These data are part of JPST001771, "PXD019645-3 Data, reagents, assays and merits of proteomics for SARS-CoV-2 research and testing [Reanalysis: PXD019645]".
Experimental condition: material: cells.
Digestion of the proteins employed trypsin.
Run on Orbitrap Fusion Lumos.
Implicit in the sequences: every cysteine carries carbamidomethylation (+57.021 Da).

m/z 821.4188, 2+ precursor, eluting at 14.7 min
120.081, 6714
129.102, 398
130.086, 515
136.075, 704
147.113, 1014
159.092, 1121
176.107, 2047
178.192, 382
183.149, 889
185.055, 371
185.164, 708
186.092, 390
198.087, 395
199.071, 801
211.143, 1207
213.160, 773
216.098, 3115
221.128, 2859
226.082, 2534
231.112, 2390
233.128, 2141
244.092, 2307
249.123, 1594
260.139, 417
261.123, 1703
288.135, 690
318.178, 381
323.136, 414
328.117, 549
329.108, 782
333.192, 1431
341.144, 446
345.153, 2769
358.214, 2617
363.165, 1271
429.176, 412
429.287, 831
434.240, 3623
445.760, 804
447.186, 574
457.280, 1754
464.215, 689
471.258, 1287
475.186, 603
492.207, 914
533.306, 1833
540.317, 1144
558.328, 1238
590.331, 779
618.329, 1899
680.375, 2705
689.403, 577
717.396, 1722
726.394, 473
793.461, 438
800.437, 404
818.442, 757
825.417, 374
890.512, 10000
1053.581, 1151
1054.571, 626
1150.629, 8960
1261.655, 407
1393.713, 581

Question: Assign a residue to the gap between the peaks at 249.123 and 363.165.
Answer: Difference 114.042, in line with asparagine (N) (residue mass 114.043).

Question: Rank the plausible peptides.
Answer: FTNEPYPLFVTWK, 99%

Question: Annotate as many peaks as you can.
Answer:
  120.081 Imm-F
  129.102 y1-H2O
  130.086 y1-NH3
  136.075 Imm-Y
  147.113 y1
  159.092 Imm-W
  183.149 int PL-CO
  198.087 int TN-H2O
  211.143 int PL
  216.098 int TN
  221.128 a2
  226.082 int NE-H2O
  231.112 b2-H2O
  233.128 int PY-CO
  244.092 int NE
  249.123 b2
  260.139 int TW-CO
  261.123 int PY
  288.135 int TW
  323.136 int NEP-H2O
  333.192 y2
  341.144 int NEP
  345.153 b3-H2O
  358.214 int PLF
  363.165 b3
  434.240 y3
  445.760 y7++
  457.280 int PLFV
  464.215 a4
  471.258 int PYPL
  475.186 b4-NH3
  492.207 b4
  533.306 y4
  558.328 int PLFVT
  618.329 int PYPLF
  680.375 y5
  717.396 int PYPLFV
  793.461 y6
  890.512 y7
  1053.581 y8
  1150.629 y9
  1261.655 y10-H2O
  1393.713 y11